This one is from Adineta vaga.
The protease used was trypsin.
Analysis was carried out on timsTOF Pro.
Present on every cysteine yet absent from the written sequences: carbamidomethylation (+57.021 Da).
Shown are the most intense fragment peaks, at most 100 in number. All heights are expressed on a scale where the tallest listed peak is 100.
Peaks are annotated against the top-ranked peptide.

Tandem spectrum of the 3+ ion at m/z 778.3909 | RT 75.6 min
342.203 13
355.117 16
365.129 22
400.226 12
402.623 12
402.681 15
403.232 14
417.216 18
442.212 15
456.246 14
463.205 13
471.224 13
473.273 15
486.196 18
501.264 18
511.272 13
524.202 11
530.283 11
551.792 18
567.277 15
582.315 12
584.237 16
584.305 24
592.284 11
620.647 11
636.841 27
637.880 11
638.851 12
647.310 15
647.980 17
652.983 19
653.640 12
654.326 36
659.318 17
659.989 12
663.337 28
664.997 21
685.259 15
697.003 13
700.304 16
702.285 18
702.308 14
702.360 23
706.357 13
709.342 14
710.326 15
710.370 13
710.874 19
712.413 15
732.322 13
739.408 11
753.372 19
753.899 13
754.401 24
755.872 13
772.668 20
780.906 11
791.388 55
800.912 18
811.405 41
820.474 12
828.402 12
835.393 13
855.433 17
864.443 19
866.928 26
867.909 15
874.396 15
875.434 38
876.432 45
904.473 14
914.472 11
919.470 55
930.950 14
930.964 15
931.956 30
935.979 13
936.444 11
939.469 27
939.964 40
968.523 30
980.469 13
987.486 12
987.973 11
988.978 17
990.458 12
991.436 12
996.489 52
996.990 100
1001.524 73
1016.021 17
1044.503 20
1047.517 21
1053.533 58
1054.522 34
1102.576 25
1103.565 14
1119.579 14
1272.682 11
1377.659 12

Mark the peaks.
654.326 [y5], 791.388 [y6 +H], 904.473 [y7 +L], 1001.524 [y8 +P], 501.264 [y8 2+], 1102.576 [y9 +T], 551.792 [y9 2+], 1272.682 [y11 +GL], 636.841 [y11 2+], 710.370 [y12 2+ +F], 753.899 [y13 2+ +S], 811.405 [y14 2+ +D], 875.434 [y15 2+ +Q], 939.469 [y16 2+ +Q], 996.489 [y17 2+ +N], 702.360 [y18 3+ +I], 342.203 [b3 +DII], 456.246 [b4 +N], 584.305 [b5 +Q], 866.928 [y15-NH3 2+], 930.950 [y16-NH3 2+], 987.486 [y17-H2O 2+], 987.973 [y17-NH3 2+], 1044.503 [y18-NH3 2+], 567.277 [b5-NH3], 486.196 [internal NQQD], 710.874 [y12 2+ M+1], 939.964 [y16 2+ M+1], 996.990 [y17 2+ M+1]

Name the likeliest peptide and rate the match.
DIINQQDSFGLTPLHYACIK
Match probability: 99%
Alternatives: none found